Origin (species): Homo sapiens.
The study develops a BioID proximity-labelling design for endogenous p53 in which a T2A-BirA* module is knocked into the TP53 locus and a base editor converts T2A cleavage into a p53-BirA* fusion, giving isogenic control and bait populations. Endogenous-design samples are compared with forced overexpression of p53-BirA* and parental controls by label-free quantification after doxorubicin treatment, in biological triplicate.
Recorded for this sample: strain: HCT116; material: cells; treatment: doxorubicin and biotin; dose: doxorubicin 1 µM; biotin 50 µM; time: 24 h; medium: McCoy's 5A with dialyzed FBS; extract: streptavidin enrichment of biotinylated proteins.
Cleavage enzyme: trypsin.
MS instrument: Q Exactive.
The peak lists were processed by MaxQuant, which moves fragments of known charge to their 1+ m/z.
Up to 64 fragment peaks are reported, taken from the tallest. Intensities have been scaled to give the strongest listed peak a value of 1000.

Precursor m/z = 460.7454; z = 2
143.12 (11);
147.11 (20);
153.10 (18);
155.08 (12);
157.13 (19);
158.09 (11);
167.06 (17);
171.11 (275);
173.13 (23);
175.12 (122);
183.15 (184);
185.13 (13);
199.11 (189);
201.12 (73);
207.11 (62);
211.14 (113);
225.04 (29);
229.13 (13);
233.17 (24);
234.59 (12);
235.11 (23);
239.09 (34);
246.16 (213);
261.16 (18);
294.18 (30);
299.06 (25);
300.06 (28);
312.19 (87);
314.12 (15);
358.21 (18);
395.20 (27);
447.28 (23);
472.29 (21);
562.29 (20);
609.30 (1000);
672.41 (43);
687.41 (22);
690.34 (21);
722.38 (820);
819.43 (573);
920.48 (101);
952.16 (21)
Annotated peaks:
ion	m/z
y1	175.12
y2	246.16
y5	609.30
y6	722.38
y7	819.43
b2	199.11
b3	312.19
y1-17	158.09
y2-17	229.13
b3-18	294.18
a2	171.11
precursor	920.48
int. PL-28	183.15
int. FS-28	207.11
int. PL	211.14
int. LF-28	233.17
int. FS	235.11
int. LF	261.16
int. PLF	358.21
Peptide call: TPLFSEAR
Estimated probability: 99%
Runners-up: none
Formula: C41H65N11O13
Explained intensity: 88%
Bonds covered: 5 of 7
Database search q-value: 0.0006
Protein's organism: Homo sapiens
Cleavage: one end was not made by the enzyme
Residues whose order the peaks leave open: F4-E6